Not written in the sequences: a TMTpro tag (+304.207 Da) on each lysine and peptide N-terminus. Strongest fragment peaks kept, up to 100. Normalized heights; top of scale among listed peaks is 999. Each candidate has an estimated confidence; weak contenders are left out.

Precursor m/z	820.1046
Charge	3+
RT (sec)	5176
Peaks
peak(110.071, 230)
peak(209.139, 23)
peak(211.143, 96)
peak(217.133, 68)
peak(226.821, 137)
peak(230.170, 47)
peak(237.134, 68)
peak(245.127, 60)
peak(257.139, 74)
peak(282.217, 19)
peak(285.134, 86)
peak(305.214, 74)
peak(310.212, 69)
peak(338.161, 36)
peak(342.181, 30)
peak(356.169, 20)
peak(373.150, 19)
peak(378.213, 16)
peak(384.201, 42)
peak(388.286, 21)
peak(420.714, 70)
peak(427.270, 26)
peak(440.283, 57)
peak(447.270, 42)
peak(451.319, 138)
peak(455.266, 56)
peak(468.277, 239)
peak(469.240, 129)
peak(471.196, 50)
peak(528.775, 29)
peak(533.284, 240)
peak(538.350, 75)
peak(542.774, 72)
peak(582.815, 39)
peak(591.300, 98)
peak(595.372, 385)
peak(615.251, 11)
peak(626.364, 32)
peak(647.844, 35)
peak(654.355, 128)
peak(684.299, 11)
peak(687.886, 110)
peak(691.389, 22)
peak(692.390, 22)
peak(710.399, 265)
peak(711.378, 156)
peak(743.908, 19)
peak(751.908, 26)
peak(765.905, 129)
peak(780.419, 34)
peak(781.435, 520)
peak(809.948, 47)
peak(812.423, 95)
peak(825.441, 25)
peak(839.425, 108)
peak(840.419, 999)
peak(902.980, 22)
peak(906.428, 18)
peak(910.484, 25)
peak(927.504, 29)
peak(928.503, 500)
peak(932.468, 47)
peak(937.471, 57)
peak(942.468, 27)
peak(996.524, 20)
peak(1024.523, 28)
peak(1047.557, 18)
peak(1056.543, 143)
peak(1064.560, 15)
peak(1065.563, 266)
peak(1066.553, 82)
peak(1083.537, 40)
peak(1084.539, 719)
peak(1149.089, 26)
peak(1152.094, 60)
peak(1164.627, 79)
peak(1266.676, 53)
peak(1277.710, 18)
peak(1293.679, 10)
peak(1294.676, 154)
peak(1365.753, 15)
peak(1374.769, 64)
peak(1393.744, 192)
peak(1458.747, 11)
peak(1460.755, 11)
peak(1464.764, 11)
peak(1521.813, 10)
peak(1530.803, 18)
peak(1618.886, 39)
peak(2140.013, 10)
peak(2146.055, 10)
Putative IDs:
1. YWGEPFPIVHFADGSK (prob. 99%)
Elemental formula: C106[13C]14H170N22[15N]4O29
Share of listed intensity explained: 84%
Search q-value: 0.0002
Protein's organism: Bdellovibrio bacteriovorus
Measured neutral mass: 2457.292 Da
Residues the ladder does not order: none
Ions assigned: {"H immonium": 110.071, "VH-CO internal": 209.139, "PI internal": 211.143, "PF-CO internal": 217.133, "VH internal": 237.134, "PF internal": 245.127, "HF-CO internal": 257.139, "HF internal": 285.134, "tag ion": 305.214, "PIV internal": 310.212, "PFP internal": 342.181, "HFA internal": 356.169, "WGE internal": 373.150, "VHF internal": 384.201, "a1": 440.283, "PIVH internal": 447.270, "y1": 451.319, "PFPI internal": 455.266, "b1": 468.277, "HFAD internal": 471.196, "y7 2+": 533.284, "y2": 538.350, "y8 2+": 582.815, "y3": 595.372, "a2": 626.364, "b2": 654.355, "y10 2+": 687.886, "PFPIVH internal": 691.389, "y4-H2O": 692.390, "y4": 710.399, "b3": 711.378, "b10 2+": 765.905, "y5": 781.435, "y12 2+": 809.948, "a4": 812.423, "b4": 840.419, "y14 2+": 902.980, "y6-H2O": 910.484, "y6": 928.503, "b13 2+": 932.468, "b5": 937.471, "y7-H2O": 1047.557, "a6": 1056.543, "y7": 1065.563, "b6": 1084.539, "y8": 1164.627, "a8": 1266.676, "y9": 1277.710, "b8": 1294.676, "a9": 1365.753, "y10": 1374.769, "b9": 1393.744, "b10": 1530.803, "y12": 1618.886}

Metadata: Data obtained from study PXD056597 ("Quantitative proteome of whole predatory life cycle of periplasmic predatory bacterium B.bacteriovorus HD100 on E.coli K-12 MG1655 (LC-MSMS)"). Sample origin: Bdellovibrio bacteriovorus HD100. Conditions of this sample: strain: HD100 and K-12 MG1655; material: cell pellet; genotype: wild type; medium: Ca/HEPES buffer. Enzymatic digestion was performed using trypsin. Analysis was carried out on Orbitrap Fusion Lumos.